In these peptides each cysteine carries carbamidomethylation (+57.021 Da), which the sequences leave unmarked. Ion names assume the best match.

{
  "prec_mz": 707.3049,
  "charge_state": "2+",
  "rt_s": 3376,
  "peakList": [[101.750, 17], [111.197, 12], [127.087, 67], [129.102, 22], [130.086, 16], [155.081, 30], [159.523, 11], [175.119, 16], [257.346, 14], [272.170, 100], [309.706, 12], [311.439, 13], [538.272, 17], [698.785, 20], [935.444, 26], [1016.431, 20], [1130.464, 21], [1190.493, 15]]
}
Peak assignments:
175.119 → y(1) +R
272.170 → y(2) +P
538.272 → y(4) +EH
1016.431 → y(8)
1130.464 → y(9) +N
155.081 → b(2) +GP
127.087 → a(2)
698.785 → precursor-NH3 2+
Peptide matches: {"GPENFDTDEHPR": "high, 99%"}
Mods: none | Chemical formula: C59H84N18O23 | Calculated mass: 1412.5957 Da | Mass error: -0.3 ppm | Share of listed intensity explained: 65% | Stretches of unproven order: G1-P2, F5-D8, E9-H10

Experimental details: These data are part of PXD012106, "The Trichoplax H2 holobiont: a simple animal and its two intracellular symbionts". Species of origin: Trichoplax sp. H2. Cleaved with trypsin. For these measurements the instrument was Q Exactive and fragmentation was done by HCD.